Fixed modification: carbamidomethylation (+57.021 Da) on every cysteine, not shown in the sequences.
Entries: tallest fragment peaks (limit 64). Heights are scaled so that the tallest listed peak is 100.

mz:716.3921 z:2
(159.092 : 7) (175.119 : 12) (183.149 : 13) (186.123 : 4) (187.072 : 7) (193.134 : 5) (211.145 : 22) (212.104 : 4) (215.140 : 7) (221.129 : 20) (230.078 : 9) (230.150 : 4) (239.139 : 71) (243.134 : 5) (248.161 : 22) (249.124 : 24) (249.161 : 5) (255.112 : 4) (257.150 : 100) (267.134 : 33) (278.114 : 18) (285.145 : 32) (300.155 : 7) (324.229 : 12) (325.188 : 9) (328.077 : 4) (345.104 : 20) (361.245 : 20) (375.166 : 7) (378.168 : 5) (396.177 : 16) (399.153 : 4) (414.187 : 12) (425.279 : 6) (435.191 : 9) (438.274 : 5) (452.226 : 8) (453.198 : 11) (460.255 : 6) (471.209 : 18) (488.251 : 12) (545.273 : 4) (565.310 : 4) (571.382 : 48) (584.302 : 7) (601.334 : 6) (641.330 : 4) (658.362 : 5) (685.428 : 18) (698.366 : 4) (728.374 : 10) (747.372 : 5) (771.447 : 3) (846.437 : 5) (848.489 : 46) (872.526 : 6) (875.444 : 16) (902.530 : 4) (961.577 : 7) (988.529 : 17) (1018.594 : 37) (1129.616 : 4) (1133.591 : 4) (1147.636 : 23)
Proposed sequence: (+42.01)-ELEGIYNPIITK
Reliability: 0.70
Precursor neutral mass: 1430.770 Da
Peak labels:
(159.092 : 7) [n/a] (175.119 : 12) [n/a] (183.149 : 13) [int PI-CO] (186.123 : 4) [n/a] (187.072 : 7) [int EG] (193.134 : 5) [n/a] (211.145 : 22) [int PI] (212.104 : 4) [int NP] (215.140 : 7) [int IT] (221.129 : 20) [n/a] (230.078 : 9) [n/a] (230.150 : 4) [y2-H2O] (239.139 : 71) [n/a] (243.134 : 5) [int LE] (248.161 : 22) [y2] (249.124 : 24) [n/a] (249.161 : 5) [n/a] (255.112 : 4) [n/a] (257.150 : 100) [a2] (267.134 : 33) [b2-H2O] (278.114 : 18) [int YN] (285.145 : 32) [b2] (300.155 : 7) [int LEG] (324.229 : 12) [int PII] (325.188 : 9) [int NPI] (328.077 : 4) [n/a] (345.104 : 20) [n/a] (361.245 : 20) [y3] (375.166 : 7) [int YNP] (378.168 : 5) [n/a] (396.177 : 16) [b3-H2O] (399.153 : 4) [n/a] (414.187 : 12) [b3] (425.279 : 6) [int PIIT] (435.191 : 9) [n/a] (438.274 : 5) [int NPII] (452.226 : 8) [n/a] (453.198 : 11) [b4-H2O] (460.255 : 6) [n/a] (471.209 : 18) [b4] (488.251 : 12) [int IYNP] (545.273 : 4) [n/a] (565.310 : 4) [n/a] (571.382 : 48) [y5] (584.302 : 7) [n/a] (601.334 : 6) [n/a] (641.330 : 4) [n/a] (658.362 : 5) [n/a] (685.428 : 18) [y6] (698.366 : 4) [n/a] (728.374 : 10) [n/a] (747.372 : 5) [n/a] (771.447 : 3) [n/a] (846.437 : 5) [n/a] (848.489 : 46) [y7] (872.526 : 6) [n/a] (875.444 : 16) [n/a] (902.530 : 4) [n/a] (961.577 : 7) [y8] (988.529 : 17) [n/a] (1018.594 : 37) [y9] (1129.616 : 4) [n/a] (1133.591 : 4) [n/a] (1147.636 : 23) [y10]

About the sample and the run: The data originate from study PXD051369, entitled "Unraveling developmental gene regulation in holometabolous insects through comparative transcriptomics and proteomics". organism=Bombyx mori. Conditions of this sample: material: whole animal; time: egg, freshly laid (white); stage: egg. Proteolysis was carried out with trypsin. Precursors were fragmented using HCD; instrument: Orbitrap Exploris 480.